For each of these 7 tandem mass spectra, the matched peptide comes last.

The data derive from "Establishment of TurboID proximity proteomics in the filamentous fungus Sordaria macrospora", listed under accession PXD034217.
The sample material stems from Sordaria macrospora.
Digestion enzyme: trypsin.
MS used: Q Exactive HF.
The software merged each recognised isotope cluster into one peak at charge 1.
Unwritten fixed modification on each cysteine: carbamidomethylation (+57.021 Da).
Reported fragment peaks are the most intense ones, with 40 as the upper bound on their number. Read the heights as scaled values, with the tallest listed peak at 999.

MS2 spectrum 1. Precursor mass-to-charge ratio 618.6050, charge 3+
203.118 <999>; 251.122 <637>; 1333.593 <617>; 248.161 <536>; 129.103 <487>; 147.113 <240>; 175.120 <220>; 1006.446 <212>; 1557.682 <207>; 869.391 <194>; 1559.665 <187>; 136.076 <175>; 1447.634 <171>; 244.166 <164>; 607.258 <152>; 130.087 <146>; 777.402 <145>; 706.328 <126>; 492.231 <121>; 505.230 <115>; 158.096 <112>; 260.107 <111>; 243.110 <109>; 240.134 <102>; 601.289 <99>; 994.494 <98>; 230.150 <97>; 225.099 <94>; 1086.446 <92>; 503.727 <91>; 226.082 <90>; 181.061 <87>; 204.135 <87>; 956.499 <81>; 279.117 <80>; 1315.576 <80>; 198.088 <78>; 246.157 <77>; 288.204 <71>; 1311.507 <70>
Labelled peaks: y1 +K (147.113) | y2 +T (248.161) | y4 +ED (492.231) | y5 +D (607.258) | y6 +V (706.328) | y7 +Y (869.391) | y8 +H (1006.446) | y8++ (503.727) | y11 +PTE (1333.593) | y12 +N (1447.634) | b2 +FM (279.117) | y1-H2O (129.103) | y1-NH3 (130.087) | y2-H2O (230.150) | y11-H2O (1315.576) | y13-H2O (1557.682) | a2 (251.122) | internal QN (243.110) | internal MQ (260.107) | imm. Y (136.076)
Proposed peptide: FMQNPTEHYVDEDTK, 0.99

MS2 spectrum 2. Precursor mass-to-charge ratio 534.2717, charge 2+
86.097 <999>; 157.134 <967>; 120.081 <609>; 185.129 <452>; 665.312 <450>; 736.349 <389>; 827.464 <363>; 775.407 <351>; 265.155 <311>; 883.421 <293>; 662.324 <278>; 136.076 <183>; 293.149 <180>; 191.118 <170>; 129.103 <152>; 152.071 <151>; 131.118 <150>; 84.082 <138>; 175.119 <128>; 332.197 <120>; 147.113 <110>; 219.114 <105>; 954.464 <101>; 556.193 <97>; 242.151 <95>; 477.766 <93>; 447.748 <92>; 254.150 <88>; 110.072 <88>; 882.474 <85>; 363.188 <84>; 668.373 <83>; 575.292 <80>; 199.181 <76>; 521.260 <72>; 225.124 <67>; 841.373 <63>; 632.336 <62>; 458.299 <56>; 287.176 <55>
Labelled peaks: y1 +K (147.113) | y3 +SE (363.188) | y5 +SA (521.260) | y7 +GS (665.312) | y8 +A (736.349) | y9 +F (883.421) | b2 +AL (185.129) | b3 +F (332.197) | y1-H2O (129.103) | a2 (157.134) | internal FA-CO (191.118) | internal FA (219.114) | imm. K-NH3 (84.082) | imm. L/I (86.097) | imm. F (120.081)
Proposed peptide: ALFAGSSASEK, 0.99

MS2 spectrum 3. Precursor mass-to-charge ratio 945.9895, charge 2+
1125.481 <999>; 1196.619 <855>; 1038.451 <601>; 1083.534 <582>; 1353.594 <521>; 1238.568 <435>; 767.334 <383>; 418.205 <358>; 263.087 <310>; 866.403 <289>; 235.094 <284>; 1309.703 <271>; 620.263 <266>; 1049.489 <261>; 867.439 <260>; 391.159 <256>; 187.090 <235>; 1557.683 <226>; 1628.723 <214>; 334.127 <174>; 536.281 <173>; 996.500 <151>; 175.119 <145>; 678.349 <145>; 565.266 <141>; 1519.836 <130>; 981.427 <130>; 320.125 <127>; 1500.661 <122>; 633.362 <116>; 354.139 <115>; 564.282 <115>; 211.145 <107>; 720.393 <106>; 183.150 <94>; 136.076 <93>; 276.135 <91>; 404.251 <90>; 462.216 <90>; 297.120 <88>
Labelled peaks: y4 (404.251) | y7 +GTA (633.362) | y8 +S (720.393) | y10 +EF (996.500) | y11 +S (1083.534) | y12 +L (1196.619) | y13 +I (1309.703) | y15 +PL (1519.836) | b3-H2O (297.120) | b4-H2O (354.139) | b6-H2O (564.282) | b6-NH3 (565.266) | b7-NH3 (678.349)
Proposed peptide: ENAGPLILSEFSGTAGSLK, 0.90

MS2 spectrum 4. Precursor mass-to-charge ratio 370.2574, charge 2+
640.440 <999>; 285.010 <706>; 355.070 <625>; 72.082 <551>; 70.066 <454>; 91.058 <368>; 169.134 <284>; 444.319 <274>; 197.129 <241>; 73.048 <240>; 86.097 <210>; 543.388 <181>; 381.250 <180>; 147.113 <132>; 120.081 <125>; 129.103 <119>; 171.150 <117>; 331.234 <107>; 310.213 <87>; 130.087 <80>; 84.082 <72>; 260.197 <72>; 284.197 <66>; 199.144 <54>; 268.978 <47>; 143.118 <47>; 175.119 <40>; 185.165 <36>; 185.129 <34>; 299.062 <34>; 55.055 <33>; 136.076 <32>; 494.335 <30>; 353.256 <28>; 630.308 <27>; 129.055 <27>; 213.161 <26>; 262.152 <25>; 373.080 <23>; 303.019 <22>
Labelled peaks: y1 +K (147.113) | y2 +L (260.197) | y3 +A (331.234) | y4 +I (444.319) | y5 +V (543.388) | y6 +P (640.440) | b2 +VP (197.129) | y1-H2O (129.103) | y1-NH3 (130.087) | a2 (169.134) | internal IA (185.129) | internal VI-CO (185.165) | internal VI (213.161) | internal VIA (284.197) | internal PVI (310.213) | internal PVIA (381.250) | internal PVIAL (494.335) | imm. P (70.066) | imm. V (72.082) | imm. K-NH3 (84.082) | imm. L/I (86.097)
Proposed peptide: VPVIALK, 0.99

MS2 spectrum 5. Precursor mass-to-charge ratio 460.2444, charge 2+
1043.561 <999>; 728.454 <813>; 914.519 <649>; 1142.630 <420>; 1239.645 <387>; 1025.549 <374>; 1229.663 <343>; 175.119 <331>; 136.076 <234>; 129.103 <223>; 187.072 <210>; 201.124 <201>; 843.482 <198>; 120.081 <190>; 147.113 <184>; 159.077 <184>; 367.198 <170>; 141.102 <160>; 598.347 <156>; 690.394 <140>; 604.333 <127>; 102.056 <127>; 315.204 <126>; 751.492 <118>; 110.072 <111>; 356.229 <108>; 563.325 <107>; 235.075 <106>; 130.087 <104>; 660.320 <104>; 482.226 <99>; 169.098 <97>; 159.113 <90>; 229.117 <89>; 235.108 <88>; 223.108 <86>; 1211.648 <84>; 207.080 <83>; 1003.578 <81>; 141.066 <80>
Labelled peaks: y1 +K (147.113) | y5 (563.325) | b2 +GE (187.072) | y1-H2O (129.103) | y1-NH3 (130.087) | a2 (159.077) | imm. E (102.056)
Proposed peptide: GEAVVLM(+15.99)GK, 0.90

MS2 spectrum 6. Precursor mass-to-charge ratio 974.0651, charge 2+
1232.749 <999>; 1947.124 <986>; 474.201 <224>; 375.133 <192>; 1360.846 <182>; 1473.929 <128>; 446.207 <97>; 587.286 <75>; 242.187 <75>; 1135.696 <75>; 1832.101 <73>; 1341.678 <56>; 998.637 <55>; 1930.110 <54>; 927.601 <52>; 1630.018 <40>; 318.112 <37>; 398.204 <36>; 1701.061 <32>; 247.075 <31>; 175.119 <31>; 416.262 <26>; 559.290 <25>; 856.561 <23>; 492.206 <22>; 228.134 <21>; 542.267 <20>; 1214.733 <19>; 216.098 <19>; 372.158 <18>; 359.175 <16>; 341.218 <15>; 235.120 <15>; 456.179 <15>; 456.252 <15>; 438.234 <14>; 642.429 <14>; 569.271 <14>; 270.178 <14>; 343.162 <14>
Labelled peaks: y1 +R (175.119) | y4 +GAI (416.262) | y6 +LI (642.429) | y8 +TL (856.561) | y9 +A (927.601) | y10 +A (998.637) | y11 +H (1135.696) | y12 +P (1232.749) | y13 +K (1360.846) | y14 +L (1473.929) | y16 +GV (1630.018) | y17 +A (1701.061) | y18 +M (1832.101) | b2 +DM (247.075) | b3 +A (318.112) | b4 +G (375.133) | b5 +V (474.201) | b6 +L (587.286) | y12-H2O (1214.733) | b6-H2O (569.271) | a5 (446.207) | a6 (559.290) | parent (1947.124) | internal AGV (228.134) | internal PH (235.120) | internal LK (242.187) | internal AGVL (341.218) | internal MAGV (359.175)
Proposed peptide: DMAGVLKPHAATLLIGAIR, 0.99

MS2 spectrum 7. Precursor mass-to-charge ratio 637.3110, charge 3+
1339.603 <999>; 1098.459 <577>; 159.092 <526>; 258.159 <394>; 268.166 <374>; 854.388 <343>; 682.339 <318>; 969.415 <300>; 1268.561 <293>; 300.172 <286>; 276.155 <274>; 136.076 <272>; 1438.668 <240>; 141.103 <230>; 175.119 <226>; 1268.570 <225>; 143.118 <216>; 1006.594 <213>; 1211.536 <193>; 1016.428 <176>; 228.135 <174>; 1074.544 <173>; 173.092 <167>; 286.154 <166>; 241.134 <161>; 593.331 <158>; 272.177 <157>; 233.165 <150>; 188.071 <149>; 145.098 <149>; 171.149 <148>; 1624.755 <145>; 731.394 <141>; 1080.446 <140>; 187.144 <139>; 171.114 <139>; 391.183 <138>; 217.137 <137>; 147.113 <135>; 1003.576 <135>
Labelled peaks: y1 +K (147.113) | y2 +E (276.155) | y3 +D (391.183) | y5 +YK (682.339) | y7 +GD (854.388) | y8 +D (969.415) | y9 +E (1098.459) | y10 +I (1211.536) | y11 +G (1268.561) | y12 +A (1339.603) | y13 +V (1438.668) | y14 +W (1624.755) | b2 +AT (173.092) | y9-H2O (1080.446) | b3-H2O (268.166) | a2 (145.098) | internal VA-CO (143.118) | internal VA (171.114) | internal VAG (228.135) | internal WV-CO (258.159) | internal IW-CO (272.177) | internal WV (286.154) | internal IW (300.172) | imm. Y (136.076) | imm. W (159.092)
Proposed peptide: ATIWVAGIEDGDYKDEK, 0.99